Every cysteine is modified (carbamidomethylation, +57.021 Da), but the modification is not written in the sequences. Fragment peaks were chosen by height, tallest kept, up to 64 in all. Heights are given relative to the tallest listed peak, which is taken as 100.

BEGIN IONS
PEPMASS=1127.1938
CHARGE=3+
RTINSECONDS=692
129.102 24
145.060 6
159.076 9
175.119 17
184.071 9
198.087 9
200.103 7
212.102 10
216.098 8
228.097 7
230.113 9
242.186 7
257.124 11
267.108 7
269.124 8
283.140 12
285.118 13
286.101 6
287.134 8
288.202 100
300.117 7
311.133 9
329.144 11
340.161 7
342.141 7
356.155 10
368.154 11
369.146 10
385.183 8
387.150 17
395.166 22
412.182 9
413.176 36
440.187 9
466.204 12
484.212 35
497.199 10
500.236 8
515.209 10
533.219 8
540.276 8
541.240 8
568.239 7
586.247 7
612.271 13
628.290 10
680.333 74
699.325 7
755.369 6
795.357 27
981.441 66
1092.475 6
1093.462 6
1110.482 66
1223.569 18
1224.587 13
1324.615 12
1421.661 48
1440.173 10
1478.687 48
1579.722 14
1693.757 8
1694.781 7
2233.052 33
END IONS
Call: GSGTGAAGASDTTIKPNAENTGPTLEWDNYDLR, probability 90%
Elemental formula: C142H219N41O55
Share of listed intensity explained: 72%
Cleavages seen: 14 of 32
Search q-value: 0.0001
Measured neutral mass: 3378.560 Da
Peaks accounted for:
145.06,b2
159.08,internal GT
175.12,y1
184.07,b3-H2O
198.09,internal NT-H2O
200.10,internal GAA
212.10,internal PN
216.10,internal NT
230.11,internal TGA
242.19,internal IK
257.12,internal GAAG
283.14,internal PNA
285.12,b4-H2O
287.13,internal GTGA
288.20,y2
342.14,b5-H2O
412.18,internal PNAE
413.18,b6-H2O
484.21,b7-H2O
541.24,b8-H2O
612.27,b9-H2O
680.33,y5
795.36,y6
981.44,y7
1092.48,y8-H2O
1093.46,y8-NH3
1110.48,y8
1223.57,y9
1324.62,y10
1421.66,y11
1478.69,y12
1579.72,y13
1693.76,y14
2233.05,y19

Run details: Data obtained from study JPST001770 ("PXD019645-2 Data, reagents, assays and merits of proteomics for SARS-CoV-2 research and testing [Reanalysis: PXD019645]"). Proteins were proteolysed with trypsin. Instrument = Orbitrap Fusion Lumos.